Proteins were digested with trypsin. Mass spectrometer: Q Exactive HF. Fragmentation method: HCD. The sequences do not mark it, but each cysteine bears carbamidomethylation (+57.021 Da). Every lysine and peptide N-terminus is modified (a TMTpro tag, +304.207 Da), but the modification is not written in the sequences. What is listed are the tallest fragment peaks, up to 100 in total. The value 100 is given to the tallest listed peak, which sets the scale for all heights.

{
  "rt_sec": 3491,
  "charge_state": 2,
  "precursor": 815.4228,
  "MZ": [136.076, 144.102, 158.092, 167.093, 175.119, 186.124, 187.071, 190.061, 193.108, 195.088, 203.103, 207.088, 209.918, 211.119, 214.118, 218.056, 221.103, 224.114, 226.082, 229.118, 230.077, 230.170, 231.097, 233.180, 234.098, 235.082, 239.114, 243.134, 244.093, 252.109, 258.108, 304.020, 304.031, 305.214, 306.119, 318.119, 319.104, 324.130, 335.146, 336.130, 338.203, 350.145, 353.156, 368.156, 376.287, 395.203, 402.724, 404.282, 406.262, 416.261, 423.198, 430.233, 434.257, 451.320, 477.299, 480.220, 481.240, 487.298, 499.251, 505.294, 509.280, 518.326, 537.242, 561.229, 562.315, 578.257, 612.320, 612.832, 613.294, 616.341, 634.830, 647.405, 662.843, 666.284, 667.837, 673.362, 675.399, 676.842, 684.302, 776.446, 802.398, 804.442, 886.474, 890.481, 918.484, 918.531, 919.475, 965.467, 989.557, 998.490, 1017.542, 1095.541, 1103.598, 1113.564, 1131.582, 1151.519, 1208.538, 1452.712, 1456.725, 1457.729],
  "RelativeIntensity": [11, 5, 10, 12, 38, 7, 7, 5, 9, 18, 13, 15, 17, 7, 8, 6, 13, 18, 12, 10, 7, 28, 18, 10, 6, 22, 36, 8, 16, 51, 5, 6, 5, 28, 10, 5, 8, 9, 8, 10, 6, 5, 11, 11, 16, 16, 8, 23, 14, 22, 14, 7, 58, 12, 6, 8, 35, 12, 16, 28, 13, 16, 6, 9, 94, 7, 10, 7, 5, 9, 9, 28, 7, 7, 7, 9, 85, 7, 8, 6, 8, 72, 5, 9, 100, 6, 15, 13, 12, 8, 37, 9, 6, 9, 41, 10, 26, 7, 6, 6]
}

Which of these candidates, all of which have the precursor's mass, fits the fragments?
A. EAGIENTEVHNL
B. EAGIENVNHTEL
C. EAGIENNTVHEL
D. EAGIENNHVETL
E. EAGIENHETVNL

EAGIENVNHTEL, listed as B. A count of matched b and y ions gives 6 for A, 9 for B, 6 for C, 7 for D and 6 for E.

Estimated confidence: high
Interpreted peaks: {"918.484": "b6", "562.315": "b3", "675.399": "b4", "804.442": "b5", "434.257": "b1", "481.240": "y4-H2O", "305.214": "tag ion", "647.405": "a4", "505.294": "b2", "499.251": "y4", "406.262": "a1", "353.156": "int. NHT", "368.156": "int. HTE", "634.830": "b9^2", "243.134": "y2-H2O", "335.146": "int. NHT-H2O", "676.842": "b10-NH3^2", "776.446": "a5", "477.299": "a2", "613.294": "y5", "350.145": "int. HTE-H2O"}